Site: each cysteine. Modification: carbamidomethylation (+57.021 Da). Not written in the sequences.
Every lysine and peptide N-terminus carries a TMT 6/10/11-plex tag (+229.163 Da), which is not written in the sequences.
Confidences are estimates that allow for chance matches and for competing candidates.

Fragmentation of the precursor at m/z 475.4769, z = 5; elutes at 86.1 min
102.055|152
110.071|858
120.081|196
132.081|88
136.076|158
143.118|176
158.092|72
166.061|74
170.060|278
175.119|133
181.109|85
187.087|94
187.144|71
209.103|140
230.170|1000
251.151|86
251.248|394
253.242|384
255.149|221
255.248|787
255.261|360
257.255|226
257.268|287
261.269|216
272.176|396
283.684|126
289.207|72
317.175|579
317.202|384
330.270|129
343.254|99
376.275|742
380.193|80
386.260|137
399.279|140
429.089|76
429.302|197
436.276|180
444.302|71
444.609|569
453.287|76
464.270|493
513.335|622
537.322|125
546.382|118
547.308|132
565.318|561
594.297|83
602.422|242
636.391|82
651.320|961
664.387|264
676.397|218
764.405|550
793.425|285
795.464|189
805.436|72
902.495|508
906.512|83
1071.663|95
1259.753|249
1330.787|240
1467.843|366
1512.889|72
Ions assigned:
| m/z | ion |
|---|---|
| 376.275 | y1+ +K |
| 513.335 | y2+ +H |
| 676.397 | y3+ +Y |
| 805.436 | y4+ +E |
| 902.495 | y5+ +P |
| 1259.753 | y6+ +K |
| 1330.787 | y7+ +A |
| 1467.843 | y8+ +H |
| 317.202 | b1+ +S |
| 464.270 | b2+ +F |
| 565.318 | b3+ +T |
| 664.387 | b4+ +V |
| 793.425 | b5+ +E |
| 906.512 | b6+ +L |
| 547.308 | b3-H2O+ |
| 289.207 | a1+ |
| 436.276 | a2+ |
| 537.322 | a3+ |
| 636.391 | a4+ |
| 380.193 | int(ELH) |
| 102.055 | E immonium |
| 110.071 | H immonium |
| 120.081 | F immonium |
| 136.076 | Y immonium |
| 230.170 | cleaved tag |
Possible identities:
* SFTVELHAKPEYHK	very strong
Chemical formula: C102[13C]12H176N23[15N]3O28; Theoretical neutral mass: 2372.3461 Da; Mass error: +0.8 ppm; Intensity explained: 47%; Bond coverage: 13 of 13; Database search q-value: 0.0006; Protein match: Vigilin (A0A3Q2GMX5); Location: 728-741; Protein's organism: Cyprinodon variegatus; Precursor neutral mass: 2372.348 Da; Residues whose order the peaks leave open: none

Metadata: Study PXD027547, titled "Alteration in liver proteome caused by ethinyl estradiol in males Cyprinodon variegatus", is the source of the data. Biological source: Cyprinodon variegatus. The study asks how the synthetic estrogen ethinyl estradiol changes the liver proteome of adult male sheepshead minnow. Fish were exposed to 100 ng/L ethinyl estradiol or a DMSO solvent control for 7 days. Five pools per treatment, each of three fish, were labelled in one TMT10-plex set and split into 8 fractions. Experimental condition: run type: fraction series; material: liver; sex: male; TMT mix: 5 ethinyl estradiol 100 ng/L pools and 5 solvent control (DMSO) pools; time: 7 days exposure. Protease: trypsin. Measured on LTQ Orbitrap Elite.